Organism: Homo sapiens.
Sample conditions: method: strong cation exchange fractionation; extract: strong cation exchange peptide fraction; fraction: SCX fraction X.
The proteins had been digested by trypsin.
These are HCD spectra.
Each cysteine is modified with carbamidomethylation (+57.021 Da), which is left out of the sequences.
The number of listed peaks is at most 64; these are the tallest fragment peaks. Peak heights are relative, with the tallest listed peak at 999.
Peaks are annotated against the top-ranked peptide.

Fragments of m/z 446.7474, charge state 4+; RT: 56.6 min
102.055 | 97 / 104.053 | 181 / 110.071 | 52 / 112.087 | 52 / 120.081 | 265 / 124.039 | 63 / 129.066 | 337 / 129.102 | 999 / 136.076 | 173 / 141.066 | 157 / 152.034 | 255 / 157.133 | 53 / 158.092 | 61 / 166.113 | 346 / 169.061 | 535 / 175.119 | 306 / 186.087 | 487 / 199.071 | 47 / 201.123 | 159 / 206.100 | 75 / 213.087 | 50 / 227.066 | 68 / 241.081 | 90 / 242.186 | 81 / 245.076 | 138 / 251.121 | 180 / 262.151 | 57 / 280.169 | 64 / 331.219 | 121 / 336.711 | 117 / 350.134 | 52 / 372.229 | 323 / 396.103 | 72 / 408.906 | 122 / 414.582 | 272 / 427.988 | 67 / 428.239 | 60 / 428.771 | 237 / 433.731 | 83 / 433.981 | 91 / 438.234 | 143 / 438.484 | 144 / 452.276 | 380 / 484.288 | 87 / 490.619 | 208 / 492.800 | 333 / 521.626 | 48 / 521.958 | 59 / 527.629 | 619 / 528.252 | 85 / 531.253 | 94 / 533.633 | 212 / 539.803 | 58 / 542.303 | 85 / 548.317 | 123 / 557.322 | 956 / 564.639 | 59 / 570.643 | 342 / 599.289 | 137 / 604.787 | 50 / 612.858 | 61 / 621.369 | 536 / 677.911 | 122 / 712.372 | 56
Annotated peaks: 175.119: y1 +R, 331.219: y2 +R, 166.113: y2(2+), 280.169: y4(2+) +VE, 336.711: y5(2+) +I, 372.229: y6(2+) +A, 428.771: y7(2+) +L, 492.800: y8(2+) +Q, 557.322: y9(2+) +E, 621.369: y10(2+) +K, 414.582: y10(3+), 677.911: y11(2+) +L, 452.276: y11(3+), 490.619: y12(3+) +D, 533.633: y13(3+) +E, 186.087: b2 +GQ, 542.303: y4-17, 484.288: y8-17(2+), 548.317: y9-18(2+), 612.858: y10-17(2+), 169.061: b2-17, 158.092: a2, 227.066: ED-18 internal, 242.186: LK internal, 245.076: ED internal, 102.055: imm E, 112.087: imm R-17
Peptide: GQEDLKEQLAIVERR
Confidence: high, 99%
Other possibilities: -
Elemental formula: C75H130N24O26 | Mass error: +0.9 ppm | Neutral mass: 1782.960 Da